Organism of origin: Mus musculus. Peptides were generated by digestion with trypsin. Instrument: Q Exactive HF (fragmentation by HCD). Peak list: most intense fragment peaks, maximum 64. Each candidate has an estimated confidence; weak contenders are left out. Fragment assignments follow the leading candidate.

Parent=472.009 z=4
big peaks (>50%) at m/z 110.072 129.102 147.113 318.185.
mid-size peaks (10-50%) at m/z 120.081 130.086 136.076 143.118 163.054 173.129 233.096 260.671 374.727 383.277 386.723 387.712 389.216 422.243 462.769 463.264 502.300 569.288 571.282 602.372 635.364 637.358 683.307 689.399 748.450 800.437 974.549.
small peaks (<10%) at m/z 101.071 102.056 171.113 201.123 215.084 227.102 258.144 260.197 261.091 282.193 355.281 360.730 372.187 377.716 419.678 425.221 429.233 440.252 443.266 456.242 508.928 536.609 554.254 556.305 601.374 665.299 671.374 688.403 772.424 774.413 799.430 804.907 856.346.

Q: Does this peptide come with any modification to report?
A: Negative.

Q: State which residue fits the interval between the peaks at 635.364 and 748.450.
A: The two peaks differ by 113.086; this matches leucine or isoleucine (L/I), residue mass 113.084.

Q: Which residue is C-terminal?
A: Lysine (K).

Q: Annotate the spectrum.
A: 147.113 y1 +K; 260.197 y2 +L; 637.358 y5 +FET; 774.413 y6 +H; 387.712 y6++; 456.242 y7++ +H; 569.288 y9++ +PE; 383.277 b3 +RLI; 260.671 b4++ +H; 635.364 b5 +D; 318.185 b5++; 748.450 b6 +L; 374.727 b6++; 974.549 b8 +PE; 556.305 b9++ +H; 508.928 b12+++ +HFE; 129.102 y1-H2O; 130.086 y1-NH3; 804.907 b13-NH3++; 355.281 a3; 227.102 int. PE; 102.056 imm. E; 110.072 imm. H; 120.081 imm. F

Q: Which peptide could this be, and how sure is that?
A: {"RLIHDLPEHHFETLK": "high"}

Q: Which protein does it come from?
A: Rho GTPase-activating protein 21 (Arhgap21, Q6DFV3), residues 1255 to 1269.

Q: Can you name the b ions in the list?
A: b3, b4, b5, b6, b8, b9 and b12.